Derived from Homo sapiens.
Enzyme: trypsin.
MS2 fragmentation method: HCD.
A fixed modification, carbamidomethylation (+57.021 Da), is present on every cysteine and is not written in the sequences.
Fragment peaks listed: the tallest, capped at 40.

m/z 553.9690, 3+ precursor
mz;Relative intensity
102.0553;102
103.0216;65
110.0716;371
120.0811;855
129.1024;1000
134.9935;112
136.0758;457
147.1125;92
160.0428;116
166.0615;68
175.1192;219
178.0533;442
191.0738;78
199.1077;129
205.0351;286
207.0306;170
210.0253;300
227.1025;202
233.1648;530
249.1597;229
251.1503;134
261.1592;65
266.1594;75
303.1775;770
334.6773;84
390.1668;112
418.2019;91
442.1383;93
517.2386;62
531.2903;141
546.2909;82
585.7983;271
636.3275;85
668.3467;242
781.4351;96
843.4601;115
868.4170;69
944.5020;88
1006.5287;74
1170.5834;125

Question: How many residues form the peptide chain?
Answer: Length: 13 residues.

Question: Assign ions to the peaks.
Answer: 175.12 (y1) | 303.18 (y2) | 418.20 (y3) | 531.29 (y4) | 668.35 (y5) | 334.68 (y5++) | 781.44 (y6) | 944.50 (y7) | 1170.58 (y9) | 585.80 (y9++) | 636.33 (y10++) | 261.16 (b2) | 233.16 (a2) | 199.11 (TP internal) | 227.10 (PE internal) | 251.15 (LH internal) | 390.17 (PEY internal) | 102.06 (immonium E) | 110.07 (immonium H) | 120.08 (immonium F) | 136.08 (immonium Y)

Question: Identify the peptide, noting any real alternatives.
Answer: FIKTPEYLHIDQR (prob. 0.99)

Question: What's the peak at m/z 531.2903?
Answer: m/z 531.2903: y4, the last 4 residues (IDQR), charge 1+.

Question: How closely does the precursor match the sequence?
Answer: The mass error is +4.3 ppm, as the calculated m/z is 553.9666.

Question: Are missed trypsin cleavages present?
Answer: Count: 1. Location: after K3.